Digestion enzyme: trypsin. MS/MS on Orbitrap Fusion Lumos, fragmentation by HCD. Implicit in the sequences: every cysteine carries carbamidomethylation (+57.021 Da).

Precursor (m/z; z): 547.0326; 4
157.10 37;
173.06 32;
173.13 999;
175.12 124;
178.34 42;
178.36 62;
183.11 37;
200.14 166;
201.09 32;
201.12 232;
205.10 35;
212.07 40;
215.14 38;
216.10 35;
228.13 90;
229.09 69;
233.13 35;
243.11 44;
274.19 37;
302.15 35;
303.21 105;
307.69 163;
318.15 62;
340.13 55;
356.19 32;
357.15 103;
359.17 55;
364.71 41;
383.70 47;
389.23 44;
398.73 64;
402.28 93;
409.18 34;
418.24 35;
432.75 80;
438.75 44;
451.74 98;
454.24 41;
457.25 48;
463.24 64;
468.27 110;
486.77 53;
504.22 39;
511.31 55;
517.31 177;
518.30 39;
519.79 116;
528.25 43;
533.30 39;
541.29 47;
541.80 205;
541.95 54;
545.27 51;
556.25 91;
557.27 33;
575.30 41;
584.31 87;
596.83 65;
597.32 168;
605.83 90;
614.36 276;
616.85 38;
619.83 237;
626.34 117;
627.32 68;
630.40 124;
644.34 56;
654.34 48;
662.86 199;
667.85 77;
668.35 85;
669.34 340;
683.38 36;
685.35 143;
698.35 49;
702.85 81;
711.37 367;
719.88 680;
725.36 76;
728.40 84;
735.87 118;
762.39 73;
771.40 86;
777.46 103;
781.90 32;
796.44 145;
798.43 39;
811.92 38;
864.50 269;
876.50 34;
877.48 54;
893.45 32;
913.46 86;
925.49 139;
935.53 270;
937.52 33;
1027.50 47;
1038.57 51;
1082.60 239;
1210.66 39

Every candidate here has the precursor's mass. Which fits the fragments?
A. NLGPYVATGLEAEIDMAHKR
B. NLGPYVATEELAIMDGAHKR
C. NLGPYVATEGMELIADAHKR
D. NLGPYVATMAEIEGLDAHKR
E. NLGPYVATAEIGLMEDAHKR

D. Matched b and y ion counts: 9 for A, 9 for B, 11 for C, 18 for D and 10 for E.

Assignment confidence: 0.99
Interpreted peaks: 175.12 y1, 200.14 a2, 228.13 b2, 303.21 y2, 318.15 int GPY, 398.73 y7²⁺, 454.24 y8-H2O²⁺, 463.24 y8²⁺, 511.31 y4, 519.79 y9²⁺, 528.25 b5-NH3, 545.27 b5, 575.30 y10-H2O²⁺, 584.31 y10²⁺, 619.83 y11²⁺, 626.34 y5, 627.32 b6-NH3, 644.34 b6, 685.35 y12²⁺, 698.35 b7-NH3, 735.87 y13²⁺, 762.39 y14-H2O²⁺, 771.40 y14²⁺, 796.44 y7, 811.92 y15-H2O²⁺, 893.45 y16-H2O²⁺, 925.49 y8, 1038.57 y9
Further peaks fit a co-eluting peptide: SLNNQFASFIDKVR, charge 3, m/z 546.96; its peaks: 201.12 b2, 274.19 y2, 402.28 y3, 517.31 y4, 557.27 b5, 630.40 y5, 777.46 y6, 864.50 y7, 935.53 y8, 1082.60 y9, 1210.66 y10